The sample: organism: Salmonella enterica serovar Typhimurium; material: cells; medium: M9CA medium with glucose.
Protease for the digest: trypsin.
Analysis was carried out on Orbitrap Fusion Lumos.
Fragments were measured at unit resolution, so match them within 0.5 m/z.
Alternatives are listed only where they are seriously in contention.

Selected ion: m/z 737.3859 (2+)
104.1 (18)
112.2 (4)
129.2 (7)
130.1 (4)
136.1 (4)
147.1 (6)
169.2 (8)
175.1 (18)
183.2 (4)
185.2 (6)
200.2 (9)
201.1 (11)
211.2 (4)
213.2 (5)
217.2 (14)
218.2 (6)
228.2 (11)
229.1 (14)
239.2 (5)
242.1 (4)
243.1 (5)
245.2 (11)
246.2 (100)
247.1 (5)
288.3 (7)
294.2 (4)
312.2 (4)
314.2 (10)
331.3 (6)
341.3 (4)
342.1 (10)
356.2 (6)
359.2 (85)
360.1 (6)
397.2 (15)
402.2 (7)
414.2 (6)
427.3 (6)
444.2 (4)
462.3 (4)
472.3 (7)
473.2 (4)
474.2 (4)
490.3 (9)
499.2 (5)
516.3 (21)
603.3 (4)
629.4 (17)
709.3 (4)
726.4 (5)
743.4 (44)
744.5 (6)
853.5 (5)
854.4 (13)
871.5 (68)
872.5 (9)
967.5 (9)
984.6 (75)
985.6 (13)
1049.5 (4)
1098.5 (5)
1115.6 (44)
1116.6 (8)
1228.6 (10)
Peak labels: 175.1 -> y1, 228.2 -> b2-H2O, 229.1 -> b2-NH3, 246.2 -> b2, 288.3 -> y2, 331.3 -> a3, 341.3 -> b3-H2O, 342.1 -> b3-NH3, 359.2 -> b3, 360.1 -> b3 isotope, 402.2 -> y3, 462.3 -> a4, 472.3 -> b4-H2O, 490.3 -> b4, 499.2 -> y4-NH3, 516.3 -> y4, 603.3 -> b5, 629.4 -> y5, 726.4 -> y6-NH3, 743.4 -> y6, 744.5 -> y6 isotope, 853.5 -> y7-H2O, 854.4 -> y7-NH3, 871.5 -> y7, 872.5 -> y7 isotope, 967.5 -> y8-NH3, 984.6 -> y8, 985.6 -> y8 isotope, 1098.5 -> y9-NH3, 1115.6 -> y9, 1116.6 -> y9 isotope, 1228.6 -> y10
Sequence: MNLMLQNLNNIR, probability 0.99
Mods: none
Formula: C61H108N20O18S2
Monoisotopic mass: 1472.7592 Da
Precursor mass error: -1.3 ppm
Intensity explained: 75%